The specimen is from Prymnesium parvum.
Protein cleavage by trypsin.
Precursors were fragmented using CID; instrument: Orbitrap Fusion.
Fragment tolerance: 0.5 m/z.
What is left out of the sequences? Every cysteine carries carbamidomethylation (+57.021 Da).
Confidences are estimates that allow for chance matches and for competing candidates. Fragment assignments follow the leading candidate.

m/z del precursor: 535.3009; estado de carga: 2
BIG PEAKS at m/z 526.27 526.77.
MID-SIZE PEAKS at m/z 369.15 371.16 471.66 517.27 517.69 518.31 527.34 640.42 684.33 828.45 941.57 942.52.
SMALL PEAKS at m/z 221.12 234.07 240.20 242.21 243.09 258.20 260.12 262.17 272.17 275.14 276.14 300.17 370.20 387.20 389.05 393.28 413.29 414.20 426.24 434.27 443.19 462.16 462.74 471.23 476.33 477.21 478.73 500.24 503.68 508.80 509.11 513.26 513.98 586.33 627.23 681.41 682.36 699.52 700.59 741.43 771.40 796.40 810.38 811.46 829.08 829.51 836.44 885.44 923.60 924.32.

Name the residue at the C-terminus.
Lysine, written K.

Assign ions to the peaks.
* 234.07 = y2+
* 586.33 = y5+
* 828.45 = y7+
* 941.57 = y8+
* 471.66 = y8++
* 242.21 = b2+
* 836.44 = b7+
* 810.38 = y7-H2O+
* 371.16 = y3+ or b3+
* 526.77 = parent-H2O++
* 942.52 = y8+ iso1

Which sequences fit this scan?
1. KIEISQHSK	99%

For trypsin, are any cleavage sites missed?
The count is 1, after K1.

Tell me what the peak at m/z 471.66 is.
The signal at m/z 471.66 corresponds to y8++, namely the last 8 residues (IEISQHSK), charge 2+.